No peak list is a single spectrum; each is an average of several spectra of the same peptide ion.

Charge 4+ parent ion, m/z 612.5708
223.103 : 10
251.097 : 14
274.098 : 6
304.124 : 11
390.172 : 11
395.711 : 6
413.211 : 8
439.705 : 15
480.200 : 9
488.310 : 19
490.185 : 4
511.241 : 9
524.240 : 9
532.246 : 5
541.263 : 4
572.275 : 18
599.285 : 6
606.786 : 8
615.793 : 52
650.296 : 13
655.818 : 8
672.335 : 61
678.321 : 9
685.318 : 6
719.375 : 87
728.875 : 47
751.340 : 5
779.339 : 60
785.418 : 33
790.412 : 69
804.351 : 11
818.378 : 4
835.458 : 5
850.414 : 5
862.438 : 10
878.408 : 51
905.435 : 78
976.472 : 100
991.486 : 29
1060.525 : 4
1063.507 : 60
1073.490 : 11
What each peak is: {"b7++": 390.172, "y3": 413.211, "b8++": 439.705, "int. PGQEV": 511.241, "y4-NH3": 524.240, "y4": 541.263, "y10++": 572.275, "y11-H2O++": 606.786, "y11++": 615.793, "b6": 650.296, "y12++": 672.335, "y5": 678.321, "y13++": 728.875, "a7": 751.340, "b7": 779.339, "y14++": 785.418, "a8": 850.414, "y7": 862.438, "b8": 878.408, "b9": 991.486}
Best candidate: MVHPGQEVIIISGSHALHQHEK
Match probability: 99%
PTMs: none | Chemical formula: C107H171N33O31S | Calculated mass: 2446.2539 Da | Matched intensity: 46% | Cleavages seen: 11 of 21

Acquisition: Taxonomy: Zea mays. Fragmentation was carried out by CID.